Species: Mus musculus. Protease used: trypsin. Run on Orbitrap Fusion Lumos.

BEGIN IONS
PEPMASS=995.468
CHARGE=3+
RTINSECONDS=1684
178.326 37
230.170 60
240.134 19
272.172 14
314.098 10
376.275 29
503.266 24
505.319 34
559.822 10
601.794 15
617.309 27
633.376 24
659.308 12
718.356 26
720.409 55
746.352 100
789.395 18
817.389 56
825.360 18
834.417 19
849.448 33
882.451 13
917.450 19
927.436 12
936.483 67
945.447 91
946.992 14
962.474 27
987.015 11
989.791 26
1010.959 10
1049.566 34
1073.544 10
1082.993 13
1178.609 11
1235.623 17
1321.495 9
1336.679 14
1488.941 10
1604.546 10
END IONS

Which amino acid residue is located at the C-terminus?
Lysine, i.e. K.

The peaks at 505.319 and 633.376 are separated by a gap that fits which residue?
Observed difference: 128.057. Matching residue: glutamine (Q). Residue mass: 128.059.

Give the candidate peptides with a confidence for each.
SGENEAQK[TMT6plex]EDSEDTGELSESQEK[TMT6plex]
How sure: confident

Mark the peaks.
376.275	y1
505.319	y2
633.376	y3
720.409	y4
849.448	y5
936.483	y6
1049.566	y7
1178.609	y8
1235.623	y9
1336.679	y10
1073.544	b8
601.794	b9^2
659.308	b10^2
989.791	p-NH3^3
230.170	whole tag

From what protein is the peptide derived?
SH3 domain-binding glutamic acid-rich protein (Sh3bgr, Q9WUZ7), residues 136 to 158.

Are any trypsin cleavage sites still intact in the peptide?
The number of missed sites is 1: after K8.